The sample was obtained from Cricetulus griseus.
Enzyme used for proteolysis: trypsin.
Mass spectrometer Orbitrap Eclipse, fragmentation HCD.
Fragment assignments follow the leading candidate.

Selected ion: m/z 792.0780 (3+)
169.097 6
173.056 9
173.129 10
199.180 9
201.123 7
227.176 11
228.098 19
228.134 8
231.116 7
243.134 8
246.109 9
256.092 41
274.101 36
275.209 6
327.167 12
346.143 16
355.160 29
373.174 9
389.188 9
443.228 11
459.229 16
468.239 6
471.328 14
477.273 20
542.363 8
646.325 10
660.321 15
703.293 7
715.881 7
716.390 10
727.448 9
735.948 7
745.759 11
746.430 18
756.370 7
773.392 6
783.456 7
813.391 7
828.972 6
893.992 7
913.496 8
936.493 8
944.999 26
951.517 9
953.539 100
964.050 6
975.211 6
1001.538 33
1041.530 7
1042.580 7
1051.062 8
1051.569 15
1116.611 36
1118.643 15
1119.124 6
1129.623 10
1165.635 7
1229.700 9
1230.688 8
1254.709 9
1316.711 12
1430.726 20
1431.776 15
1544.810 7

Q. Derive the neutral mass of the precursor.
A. Result 2373.212 Da; calc: (m/z − 1.00728) × 3.

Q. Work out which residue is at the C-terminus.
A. The residue is lysine (K).

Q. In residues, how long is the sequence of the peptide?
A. 22 amino acid residues.

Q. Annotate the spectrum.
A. y9 953.539, b3-H2O 256.092, y10 1116.611, b3 274.101, y18++ 1001.538, b4-H2O 355.160, y17++ 944.999, y9++ 477.273, internal LCEL 459.229, internal LCE 346.143, y19++ isotope 1051.569, y4 471.328, y12 1316.711, internal LI 227.176, internal TV-CO 173.129, y7 727.448, y11 1229.700, b2 173.056, internal LI-CO 199.180, b4 373.174, a3 246.109, y19++ 1051.062, internal EL 243.134, y17-NH3++ 936.493, y5 542.363, internal IN 228.134, y13++ 715.881, b8-H2O 813.391, internal TV 201.123, y2 275.209, y15++ 828.972, b5-H2O 468.239, internal AP 169.097

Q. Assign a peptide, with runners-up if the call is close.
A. DGTVLCELINSLYPEGQAPVKK [99%]